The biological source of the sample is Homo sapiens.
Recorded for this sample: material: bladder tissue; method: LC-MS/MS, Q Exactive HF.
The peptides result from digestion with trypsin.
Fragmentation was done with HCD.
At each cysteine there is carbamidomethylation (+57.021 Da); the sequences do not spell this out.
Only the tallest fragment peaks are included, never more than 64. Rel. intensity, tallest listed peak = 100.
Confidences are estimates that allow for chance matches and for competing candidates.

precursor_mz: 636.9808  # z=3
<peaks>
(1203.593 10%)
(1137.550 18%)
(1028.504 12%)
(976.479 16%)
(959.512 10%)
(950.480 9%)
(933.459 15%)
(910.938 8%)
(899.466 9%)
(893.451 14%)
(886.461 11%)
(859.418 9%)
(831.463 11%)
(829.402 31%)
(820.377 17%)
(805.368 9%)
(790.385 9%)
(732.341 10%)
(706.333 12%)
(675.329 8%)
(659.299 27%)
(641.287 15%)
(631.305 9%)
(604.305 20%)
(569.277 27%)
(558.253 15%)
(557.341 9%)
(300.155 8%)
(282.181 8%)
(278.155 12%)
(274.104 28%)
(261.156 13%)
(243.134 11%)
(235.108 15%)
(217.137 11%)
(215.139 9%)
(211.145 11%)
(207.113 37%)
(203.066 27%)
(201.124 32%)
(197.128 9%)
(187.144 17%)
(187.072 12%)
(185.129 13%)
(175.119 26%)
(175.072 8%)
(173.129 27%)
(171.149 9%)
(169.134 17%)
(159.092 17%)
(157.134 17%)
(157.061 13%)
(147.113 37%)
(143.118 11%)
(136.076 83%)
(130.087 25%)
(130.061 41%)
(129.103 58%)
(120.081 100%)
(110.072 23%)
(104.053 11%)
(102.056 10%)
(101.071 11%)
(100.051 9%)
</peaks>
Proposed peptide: (ac)-SDALETLGFLNHYQMK
How sure: 90%
Not ruled out: none
Modifications: acetylation on the N-terminus
Formula: C85H129N21O27S
Theoretical neutral mass: 1907.9087 Da
Share of listed intensity explained: 56%
Source protein: Heterogeneous nuclear ribonucleoprotein L (HNRNPL, P14866)
Position in protein: 553-568
Organism: Homo sapiens
Neutral mass: 1907.921 Da
What each peak is:
<peaks>
(1203.593 10%) b11
(1137.550 18%) y9
(1028.504 12%) unknown
(976.479 16%) b9
(959.512 10%) unknown
(950.480 9%) unknown
(933.459 15%) y7
(910.938 8%) unknown
(899.466 9%) unknown
(893.451 14%) unknown
(886.461 11%) unknown
(859.418 9%) unknown
(831.463 11%) unknown
(829.402 31%) b8
(820.377 17%) y6
(805.368 9%) unknown
(790.385 9%) unknown
(732.341 10%) y12-NH3++
(706.333 12%) y5
(675.329 8%) unknown
(659.299 27%) b6
(641.287 15%) b6-H2O
(631.305 9%) p-NH3+++
(604.305 20%) unknown
(569.277 27%) y4
(558.253 15%) unknown
(557.341 9%) unknown
(300.155 8%) DAL internal
(282.181 8%) unknown
(278.155 12%) y2
(274.104 28%) unknown
(261.156 13%) unknown
(243.134 11%) LE internal
(235.108 15%) unknown
(217.137 11%) unknown
(215.139 9%) TL internal
(211.145 11%) unknown
(207.113 37%) unknown
(203.066 27%) unknown
(201.124 32%) unknown
(197.128 9%) TL-H2O internal
(187.144 17%) TL-CO internal
(187.072 12%) DA internal
(185.129 13%) AL internal
(175.119 26%) unknown
(175.072 8%) unknown
(173.129 27%) unknown
(171.149 9%) unknown
(169.134 17%) unknown
(159.092 17%) unknown
(157.134 17%) AL-CO internal
(157.061 13%) unknown
(147.113 37%) y1
(143.118 11%) unknown
(136.076 83%) immonium Y
(130.087 25%) y1-NH3
(130.061 41%) unknown
(129.103 58%) y1-H2O
(120.081 100%) immonium F
(110.072 23%) immonium H
(104.053 11%) immonium M
(102.056 10%) a1
(101.071 11%) immonium Q
(100.051 9%) unknown
</peaks>